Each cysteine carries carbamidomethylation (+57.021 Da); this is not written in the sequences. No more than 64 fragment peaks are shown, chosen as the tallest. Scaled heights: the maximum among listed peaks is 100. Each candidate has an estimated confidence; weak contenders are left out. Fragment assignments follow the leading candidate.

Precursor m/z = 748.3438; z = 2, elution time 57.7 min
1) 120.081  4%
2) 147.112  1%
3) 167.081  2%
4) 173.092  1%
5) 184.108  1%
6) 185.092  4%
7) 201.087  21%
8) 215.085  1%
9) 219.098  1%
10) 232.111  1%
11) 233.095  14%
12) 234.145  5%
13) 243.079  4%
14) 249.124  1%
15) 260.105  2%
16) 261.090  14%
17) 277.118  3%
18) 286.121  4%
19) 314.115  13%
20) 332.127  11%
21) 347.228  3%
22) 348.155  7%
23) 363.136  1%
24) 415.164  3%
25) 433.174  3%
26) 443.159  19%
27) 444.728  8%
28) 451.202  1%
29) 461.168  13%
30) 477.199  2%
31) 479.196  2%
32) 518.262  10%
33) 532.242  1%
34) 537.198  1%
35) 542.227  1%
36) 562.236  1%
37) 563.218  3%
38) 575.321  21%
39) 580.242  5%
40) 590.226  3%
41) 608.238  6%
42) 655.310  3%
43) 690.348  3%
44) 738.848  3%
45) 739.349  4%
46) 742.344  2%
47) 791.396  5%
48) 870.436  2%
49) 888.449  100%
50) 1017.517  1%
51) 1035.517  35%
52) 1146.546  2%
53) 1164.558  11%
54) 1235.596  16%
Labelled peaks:
y1 +K	147.112
y2 +S	234.145
y3 +L	347.228
y5 +PM	575.321
y6 +D	690.348
y7 +T	791.396
y8 +P	888.449
y8++	444.728
y9 +F	1035.517
y9++	518.262
y10 +E	1164.558
y11 +A	1235.596
b2 +Q(+0.98)M	261.090
b3 +A	332.127
b4 +E	461.168
b5 +F	608.238
y8-H2O	870.436
y10-H2O	1146.546
b2-H2O	243.079
b3-H2O	314.115
b4-H2O	443.159
b5-H2O	590.226
a2	233.095
a4	433.174
a5	580.242
internal AE-CO	173.092
internal AE	201.087
internal EF-CO	249.124
internal EF	277.118
internal AEF	348.155
internal MAEF	479.196
internal PTDPM	542.227
internal PTDPML	655.310
immonium F	120.081
Best match: Q(+0.98)MAEFPTDPMLSK
Est. probability: 99%
PTMs: deamidation on Q1 | Precursor error: -0.3 ppm | Backbone bonds with an ion: 10 of 12 | From protein: Pre-mRNA-splicing factor ATP-dependent RNA helicase-like protein cdc28 (cdc28, Q10752) | Residues: 833-845 | Residues the ladder does not order: Q1-M2, P9-M10

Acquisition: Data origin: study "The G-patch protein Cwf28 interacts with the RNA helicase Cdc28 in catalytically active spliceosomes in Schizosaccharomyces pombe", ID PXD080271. Taxon: Schizosaccharomyces pombe. Sample conditions: strain: h- cwf28-TAP::KanMX4; genotype: Cwf28 C-terminally TAP-tagged; material: tandem affinity purification eluate from cells; treatment: bait: Cwf28-TAP; medium: YE + 5S, 32 °C; extract: tandem affinity purification, tryptic digest. Digestion: trypsin. For these measurements the instrument was LTQ Orbitrap Elite and fragmentation was done by HCD.